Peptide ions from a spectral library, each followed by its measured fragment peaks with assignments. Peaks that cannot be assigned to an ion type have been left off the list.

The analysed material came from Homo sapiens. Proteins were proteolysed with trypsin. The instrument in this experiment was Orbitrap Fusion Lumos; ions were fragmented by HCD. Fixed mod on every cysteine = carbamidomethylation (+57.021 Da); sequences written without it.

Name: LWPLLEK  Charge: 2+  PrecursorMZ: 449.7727
(129.102 221) y1-H2O
(130.086 138) y1-NH3
(147.113 331) y1
(159.092 470) imm. W
(258.145 149) y2-H2O
(272.176 608) a2
(276.157 158) y2
(300.172 150) b2
(324.228 247) internal-PLL
(384.722 34) y6-NH3 2+
(389.239 436) y3
(397.225 83) b3
(453.271 183) internal-PLLE
(502.328 176) y4
(599.376 999) y5
(785.464 73) y6
Confidence: 85%
Competing matches: LWPLIEK, 15%

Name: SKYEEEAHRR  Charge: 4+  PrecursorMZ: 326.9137
(110.071 493) imm. H
(112.087 96) imm. R-NH3
(136.076 999) imm. Y
(175.119 353) y1
(216.134 195) b2
(226.128 116) y3-NH3 2+
(234.643 167) y3 2+
(261.647 124) y4-NH3 2+
(270.162 455) y4 2+
(334.683 409) y5 2+
(361.186 82) b3-H2O
(379.197 119) b3
(390.197 184) y6-H2O 2+
(399.205 399) y6 2+
(451.251 69) y3-NH3
(454.720 218) y7-H2O 2+
(463.726 196) y7 2+
(536.749 91) y8-NH3 2+
(545.255 263) y8 2+
Confidence: 99%

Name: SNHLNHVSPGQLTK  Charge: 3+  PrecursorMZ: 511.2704
(110.071 926) imm. H
(129.102 999) y1-H2O
(130.087 265) y1-NH3
(147.113 334) y1
(155.082 58) internal-PG
(157.097 59) internal-SP-CO
(185.056 83) b2-NH3
(185.093 56) internal-SP
(187.108 57) internal-VS
(202.083 59) b2
(248.160 174) y2
(252.110 67) internal-NH
(283.140 307) internal-PGQ
(321.134 88) b3-H2O
(322.194 116) y6 2+
(339.140 168) b3
(343.655 95) b6-NH3 2+
(352.166 308) b6 2+
(361.246 80) y3
(365.193 112) internal-NHL
(370.172 134) internal-SPGQ
(393.190 55) b7-NH3 2+
(396.224 86) internal-PGQL
(445.218 98) b8 2+
(452.226 125) b4
(522.256 83) b10 2+
(546.326 101) y5
(566.271 173) b5
(643.383 369) y6
(686.297 140) b6-NH3
(703.326 322) b6
(730.408 519) y7
(802.394 90) b7
(829.477 74) y8
(889.426 61) b8
Confidence: 99%

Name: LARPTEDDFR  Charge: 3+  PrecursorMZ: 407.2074
(112.087 68) imm. R-NH3
(120.081 267) imm. F
(157.109 32) y1-H2O
(157.133 93) a2
(158.093 68) y1-NH3
(171.116 31) b3 2+
(175.119 254) y1
(185.129 36) b2
(199.109 31) internal-PT
(228.146 126) internal-AR
(305.160 64) y2-NH3
(322.188 999) y2
(341.223 58) b3
(437.212 125) y3
(440.199 43) y7 2+
(511.336 32) a5
(518.247 56) y8 2+
(521.321 44) b5-H2O
(539.337 49) b5
(544.761 48) y9-H2O 2+
(552.241 102) y4
(553.766 328) y9 2+
(558.204 44) internal-PTEDD
(681.290 44) y5
(782.338 38) y6
(861.377 24) y7-H2O
(879.383 168) y7
Confidence: 99%

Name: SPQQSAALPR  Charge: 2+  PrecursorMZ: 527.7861
(112.087 144) imm. R-NH3
(157.097 545) a2
(158.091 131) y1-NH3
(175.119 896) y1
(185.092 321) b2
(198.124 86) internal-PQ-CO
(226.119 318) internal-PQ
(255.145 287) y2-NH3
(272.172 376) y2
(295.140 116) b3-H2O
(313.151 102) b3
(354.180 96) internal-PQQ
(385.256 162) y3
(426.738 182) y8-H2O 2+
(456.293 282) y4
(475.756 154) y9-NH3 2+
(484.274 175) y9 2+
(614.362 965) y6
(724.417 83) y7-H2O
(725.395 203) y7-NH3
(742.421 999) y7
(853.453 327) y8-NH3
(870.479 600) y8
Confidence: 99%